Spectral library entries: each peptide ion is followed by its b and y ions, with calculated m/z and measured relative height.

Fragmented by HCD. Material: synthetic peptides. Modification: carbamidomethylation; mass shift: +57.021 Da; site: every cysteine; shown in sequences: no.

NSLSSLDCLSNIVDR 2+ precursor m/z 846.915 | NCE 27
* 175.119 (220) "y1"
* 202.082 (420) "b2"
* 290.146 (300) "y2"
* 315.166 (609) "b3"
* 389.214 (390) "y3"
* 402.198 (250) "b4"
* 489.230 (30) "b5"
* 502.298 (140) "y4"
* 602.314 (50) "b6"
* 602.803 (10) "y10(2+)"
* 616.341 (210) "y5"
* 646.319 (40) "y11(2+)"
* 689.835 (60) "y12(2+)"
* 703.373 (619) "y6"
* 717.341 (80) "b7"
* 746.377 (110) "y13(2+)"
* 789.893 (10) "y14(2+)"
* 816.457 (220) "y7"
* 877.372 (40) "b8"
* 976.488 (460) "y8"
* 990.456 (50) "b9"
* 1077.488 (20) "b10"
* 1091.515 (999) "y9"
* 1204.599 (360) "y10"
* 1291.631 (599) "y11"
* 1304.615 (50) "b12"
* 1378.663 (859) "y12"
* 1491.747 (70) "y13"

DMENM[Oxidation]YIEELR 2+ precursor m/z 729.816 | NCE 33
* 175.119 (320) "y1"
* 247.075 (440) "b2"
* 288.203 (539) "y2"
* 376.117 (140) "b3"
* 417.246 (350) "y3"
* 485.239 (40) "y7(2+)"
* 490.160 (70) "b4"
* 546.288 (989) "y4"
* 637.196 (120) "b5"
* 659.372 (889) "y5"
* 800.259 (30) "b6"
* 822.436 (999) "y6"
* 969.471 (210) "y7"
* 1083.514 (290) "y8"
* 1212.557 (150) "y9"

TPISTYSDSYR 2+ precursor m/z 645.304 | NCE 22
* 175.119 (110) "y1"
* 199.108 (270) "b2"
* 312.192 (390) "b3"
* 399.224 (180) "b4"
* 425.214 (150) "y3"
* 500.271 (60) "b5"
* 540.241 (120) "y4"
* 594.780 (769) "y10(2+)"
* 663.335 (60) "b6"
* 790.337 (320) "y6"
* 865.394 (70) "b8"
* 891.384 (350) "y7"
* 978.416 (999) "y8"
* 1091.500 (360) "y9"

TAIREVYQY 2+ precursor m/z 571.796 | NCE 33
* 173.092 (150) "b2"
* 182.081 (490) "y1"
* 286.164 (10) "b5(2+)"
* 310.140 (80) "y2"
* 335.698 (70) "b6(2+)"
* 417.229 (20) "b7(2+)"
* 442.277 (110) "b4"
* 473.203 (20) "y3"
* 571.320 (340) "b5"
* 670.388 (999) "b6"
* 833.452 (919) "b7"
* 857.415 (70) "y6"
* 961.510 (390) "b8"
* 970.499 (130) "y7"
* 1041.536 (20) "y8"

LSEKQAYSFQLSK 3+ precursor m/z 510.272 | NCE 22
* 147.113 (30) "y1"
* 201.123 (140) "b2"
* 234.145 (70) "y2"
* 311.682 (60) "y5(2+)"
* 329.182 (90) "b6(2+)"
* 347.229 (80) "y3"
* 355.198 (100) "y6(2+)"
* 410.714 (140) "b7(2+)"
* 436.729 (80) "y7(2+)"
* 454.230 (70) "b8(2+)"
* 458.261 (40) "b4"
* 475.287 (120) "y4"
* 536.277 (20) "y9(2+)"
* 586.320 (30) "b5"
* 591.793 (40) "b10(2+)"
* 600.325 (80) "y10(2+)"
* 622.356 (250) "y5"
* 657.357 (370) "b6"
* 664.846 (430) "y11(2+)"
* 691.851 (20) "b12(2+)"
* 708.362 (999) "y12(2+)"
* 709.388 (979) "y6"
* 820.420 (100) "b7"
* 872.451 (120) "y7"
* 907.452 (40) "b8"
* 943.488 (30) "y8"
* 1071.547 (30) "y9"

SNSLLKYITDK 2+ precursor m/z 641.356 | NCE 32
* 147.113 (579) "y1"
* 202.082 (909) "b2"
* 262.140 (589) "y2"
* 289.114 (839) "b3"
* 363.187 (789) "y3"
* 402.198 (320) "b4"
* 403.724 (40) "b7(2+)"
* 440.761 (70) "y7(2+)"
* 476.271 (370) "y4"
* 515.282 (200) "b5"
* 540.819 (609) "y9(2+)"
* 597.840 (260) "y10(2+)"
* 639.335 (879) "y5"
* 643.377 (50) "b6"
* 767.430 (879) "y6"
* 806.441 (529) "b7"
* 880.514 (999) "y7"
* 919.525 (180) "b8"
* 993.598 (340) "y8"
* 1020.572 (60) "b9"
* 1080.630 (470) "y9"
* 1135.599 (110) "b10"

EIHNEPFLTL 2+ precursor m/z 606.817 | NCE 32
* 132.102 (220) "y1"
* 233.150 (999) "y2"
* 360.669 (80) "b6(2+)"
* 380.193 (230) "b3"
* 494.236 (270) "b4"
* 623.278 (629) "b5"
* 720.331 (90) "b6"
* 867.400 (769) "b7"
* 980.484 (380) "b8"

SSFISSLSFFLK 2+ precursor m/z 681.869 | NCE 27
* 147.113 (40) "y1"
* 175.071 (40) "b2"
* 260.197 (30) "y2"
* 322.140 (280) "b3"
* 407.265 (40) "y3"
* 435.224 (90) "b4"
* 522.256 (70) "b5"
* 554.334 (30) "y4"
* 594.837 (50) "y10(2+)"
* 641.366 (100) "y5"
* 754.450 (110) "y6"
* 841.482 (410) "y7"
* 928.514 (999) "y8"
* 1041.598 (300) "y9"
* 1188.666 (60) "y10"

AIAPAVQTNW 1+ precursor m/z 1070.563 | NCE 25
* 256.166 (20) "b3"
* 319.140 (40) "y2"
* 353.218 (20) "b4"
* 420.188 (40) "y3"
* 424.255 (80) "b5"
* 523.324 (270) "b6"
* 548.246 (210) "y4"
* 647.315 (90) "y5"
* 651.382 (250) "b7"
* 752.430 (180) "b8"
* 815.405 (999) "y7"
* 866.473 (120) "b9"
* 886.442 (360) "y8"

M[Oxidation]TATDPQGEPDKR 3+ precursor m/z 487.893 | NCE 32
* 152.111 (30) "y2(2+)"
* 175.119 (80) "y1"
* 249.090 (150) "b2"
* 258.150 (130) "y4(2+)"
* 303.214 (529) "y2"
* 320.127 (40) "b3"
* 351.182 (30) "y6(2+)"
* 415.212 (30) "y7(2+)"
* 418.241 (20) "y3"
* 421.175 (10) "b4"
* 463.738 (999) "y8(2+)"
* 515.294 (400) "y4"
* 521.252 (120) "y9(2+)"
* 536.202 (120) "b5"
* 571.775 (140) "y10(2+)"
* 607.294 (160) "y11(2+)"
* 644.336 (40) "y5"
* 657.818 (40) "y12(2+)"
* 701.358 (410) "y6"
* 829.416 (60) "y7"
* 926.469 (140) "y8"
* 1041.496 (20) "y9"

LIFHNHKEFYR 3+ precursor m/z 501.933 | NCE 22
* 227.175 (120) "b2"
* 371.698 (40) "y5(2+)"
* 440.227 (20) "y6(2+)"
* 445.753 (50) "b7(2+)"
* 485.251 (30) "y3"
* 497.249 (50) "y7(2+)"
* 510.275 (30) "b8(2+)"
* 565.778 (140) "y8(2+)"
* 614.293 (70) "y4"
* 639.312 (999) "y9(2+)"
* 695.854 (140) "y10(2+)"

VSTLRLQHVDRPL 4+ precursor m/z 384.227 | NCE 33
* 187.108 (40) "b2"
* 229.155 (230) "y2"
* 279.174 (10) "b5(2+)"
* 368.709 (300) "y6(2+)"
* 378.556 (20) "y9(3+)"
* 385.256 (340) "y3"
* 416.251 (50) "y10(3+)"
* 435.918 (20) "b11(3+)"
* 449.933 (210) "y11(3+)"
* 468.275 (40) "b8(2+)"
* 478.944 (569) "y12(3+)"
* 489.280 (30) "y8(2+)"
* 500.283 (849) "y4"
* 557.341 (110) "b5"
* 567.331 (300) "y9(2+)"
* 599.351 (999) "y5"
* 623.873 (709) "y10(2+)"
* 674.396 (270) "y11(2+)"
* 736.410 (310) "y6"
* 798.483 (10) "b7"
* 864.469 (40) "y7"
* 977.553 (40) "y8"

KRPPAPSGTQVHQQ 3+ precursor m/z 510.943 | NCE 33
* 147.076 (330) "y1"
* 275.135 (150) "y2"
* 275.677 (310) "b5(2+)"
* 285.203 (130) "b2"
* 324.203 (320) "b6(2+)"
* 367.719 (280) "b7(2+)"
* 396.230 (110) "b8(2+)"
* 412.194 (350) "y3"
* 491.241 (779) "y9(2+)"
* 510.783 (100) "b10(2+)"
* 550.346 (999) "b5"
* 623.812 (170) "y12(2+)"
* 628.847 (250) "b12(2+)"
* 639.321 (150) "y5"
* 692.876 (230) "b13(2+)"
* 740.369 (120) "y6"
* 797.390 (280) "y7"
* 884.422 (330) "y8"